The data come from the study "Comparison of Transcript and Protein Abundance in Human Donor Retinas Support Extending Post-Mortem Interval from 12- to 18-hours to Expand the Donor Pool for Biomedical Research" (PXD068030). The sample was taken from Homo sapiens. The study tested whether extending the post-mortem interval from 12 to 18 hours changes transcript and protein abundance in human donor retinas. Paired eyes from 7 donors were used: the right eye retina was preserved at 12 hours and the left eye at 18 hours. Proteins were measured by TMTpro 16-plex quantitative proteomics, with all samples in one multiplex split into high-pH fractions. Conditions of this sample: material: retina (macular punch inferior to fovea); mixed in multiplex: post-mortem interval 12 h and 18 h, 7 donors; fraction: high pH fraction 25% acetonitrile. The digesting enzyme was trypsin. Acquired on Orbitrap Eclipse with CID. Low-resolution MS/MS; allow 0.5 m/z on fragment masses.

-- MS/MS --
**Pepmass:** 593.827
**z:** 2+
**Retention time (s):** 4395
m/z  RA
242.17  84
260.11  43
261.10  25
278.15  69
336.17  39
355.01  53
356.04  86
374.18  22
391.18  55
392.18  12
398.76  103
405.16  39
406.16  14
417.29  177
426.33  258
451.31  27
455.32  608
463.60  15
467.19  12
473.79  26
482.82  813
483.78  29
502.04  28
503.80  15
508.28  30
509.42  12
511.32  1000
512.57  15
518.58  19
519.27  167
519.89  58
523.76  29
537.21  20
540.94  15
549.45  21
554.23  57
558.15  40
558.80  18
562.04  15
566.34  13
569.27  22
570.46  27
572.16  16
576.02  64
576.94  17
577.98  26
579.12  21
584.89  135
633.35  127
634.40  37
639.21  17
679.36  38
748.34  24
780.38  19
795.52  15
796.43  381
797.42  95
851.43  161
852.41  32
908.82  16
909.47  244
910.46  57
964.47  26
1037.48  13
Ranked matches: {"[TMTpro]-NTLYLQM": 0.98}
PTMs: a TMTpro tag on the N-terminus
Calculated mass: 1185.6388 Da
Matched intensity: 23%
Bonds covered: 3 of 6
Order not fixed by the main ion series: N1-L3, Q6-M7
Fragment matches:
278.15  y(2)
391.18  y(3)
554.23  y(4)
633.35  b(3)
796.43  b(4)
909.47  b(5)
260.11  y(2)-H2O
374.18  y(3)-NH3
537.21  y(4)-NH3
584.89  precursor-H2O^2+
392.18  y(3) 13C
634.40  b(3) 13C
797.42  b(4) 13C
910.46  b(5) 13C